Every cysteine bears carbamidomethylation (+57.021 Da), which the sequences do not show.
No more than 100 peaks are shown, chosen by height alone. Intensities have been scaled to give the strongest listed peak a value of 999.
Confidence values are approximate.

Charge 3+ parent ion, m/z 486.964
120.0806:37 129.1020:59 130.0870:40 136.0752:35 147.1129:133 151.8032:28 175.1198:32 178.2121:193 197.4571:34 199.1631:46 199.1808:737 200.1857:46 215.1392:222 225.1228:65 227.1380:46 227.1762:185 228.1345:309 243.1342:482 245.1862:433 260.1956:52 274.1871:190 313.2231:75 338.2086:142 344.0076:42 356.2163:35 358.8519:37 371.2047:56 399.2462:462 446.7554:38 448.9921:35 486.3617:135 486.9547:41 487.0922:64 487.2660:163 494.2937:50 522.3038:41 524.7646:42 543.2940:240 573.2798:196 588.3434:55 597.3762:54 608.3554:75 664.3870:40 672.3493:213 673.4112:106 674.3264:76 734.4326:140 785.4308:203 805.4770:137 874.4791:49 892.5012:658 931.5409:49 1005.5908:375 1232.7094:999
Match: IIGGLLSAHLLSHK (very high)
Modified residues: none
Cleavages seen: 10 of 13
From protein: alpha-1,2-Mannosidase (LOC113508487, A0A7E5X3X8)
Peaks accounted for:
* 147.1129 = y1
* 371.2047 = y3
* 597.3762 = y5
* 734.4326 = y6
* 805.4770 = y7
* 892.5012 = y8
* 446.7554 = y8++
* 1005.5908 = y9
* 588.3434 = y11++
* 1232.7094 = y12
* 673.4112 = y13++
* 227.1762 = b2
* 129.1020 = y1-H2O
* 130.0870 = y1-NH3
* 874.4791 = y8-H2O
* 494.2937 = y9-H2O++
* 608.3554 = y12-NH3++
* 664.3870 = y13-H2O++
* 199.1808 = a2
* 228.1345 = internal IGG
* 200.1857 = a2 isotope

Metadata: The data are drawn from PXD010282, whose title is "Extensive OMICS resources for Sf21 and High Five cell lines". The study's record names Spodoptera frugiperda and Trichoplusia ni. Recorded for this sample: strain: High Five; material: cells; extract: tryptic peptides, high pH reversed-phase prefractionated; method: MaxQuant Andromeda peak list, HCD FTMS. Protease used: trypsin. Where isotope peaks gave a fragment's charge, it was converted to its singly charged m/z.